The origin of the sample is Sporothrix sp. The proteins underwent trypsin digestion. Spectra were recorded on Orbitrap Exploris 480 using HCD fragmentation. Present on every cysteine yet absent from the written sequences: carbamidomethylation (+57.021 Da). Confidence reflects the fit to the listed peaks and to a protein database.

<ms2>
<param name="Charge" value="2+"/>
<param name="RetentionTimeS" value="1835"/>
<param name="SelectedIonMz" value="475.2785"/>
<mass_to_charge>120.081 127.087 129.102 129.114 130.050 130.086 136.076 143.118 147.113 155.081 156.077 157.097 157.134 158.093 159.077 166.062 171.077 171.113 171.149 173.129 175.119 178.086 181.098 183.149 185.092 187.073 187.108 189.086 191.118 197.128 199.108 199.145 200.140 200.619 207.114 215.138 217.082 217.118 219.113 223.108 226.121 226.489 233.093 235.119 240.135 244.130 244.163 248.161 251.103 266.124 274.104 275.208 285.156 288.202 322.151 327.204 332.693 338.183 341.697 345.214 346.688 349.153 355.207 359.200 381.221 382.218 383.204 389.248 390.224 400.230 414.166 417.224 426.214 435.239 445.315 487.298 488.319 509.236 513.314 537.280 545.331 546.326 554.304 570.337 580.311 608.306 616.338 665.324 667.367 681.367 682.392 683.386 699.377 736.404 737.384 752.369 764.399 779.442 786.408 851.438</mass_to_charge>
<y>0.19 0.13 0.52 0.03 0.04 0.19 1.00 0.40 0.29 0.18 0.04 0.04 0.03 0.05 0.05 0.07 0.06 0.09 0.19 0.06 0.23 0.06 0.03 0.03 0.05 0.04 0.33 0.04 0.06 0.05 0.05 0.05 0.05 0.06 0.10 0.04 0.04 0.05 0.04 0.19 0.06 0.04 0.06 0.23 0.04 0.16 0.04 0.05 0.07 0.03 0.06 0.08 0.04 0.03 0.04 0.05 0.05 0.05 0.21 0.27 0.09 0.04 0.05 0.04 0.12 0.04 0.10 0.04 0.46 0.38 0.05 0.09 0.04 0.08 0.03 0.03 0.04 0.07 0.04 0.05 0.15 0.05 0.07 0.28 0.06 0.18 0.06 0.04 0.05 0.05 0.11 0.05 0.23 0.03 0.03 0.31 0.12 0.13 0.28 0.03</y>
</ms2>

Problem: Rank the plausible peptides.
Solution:
- GLPHSIPTK 99%

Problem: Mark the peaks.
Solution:
147.11 y1
248.16 y2
345.21 y3
545.33 y5
682.39 y6
341.70 y6++
779.44 y7
390.22 y7++
171.11 b2
129.10 y1-H2O
130.09 y1-NH3
327.20 y3-H2O
332.69 y6-H2O++
381.22 y7-H2O++
143.12 a2
322.15 PHS internal
338.18 HSI internal
435.24 LPHS internal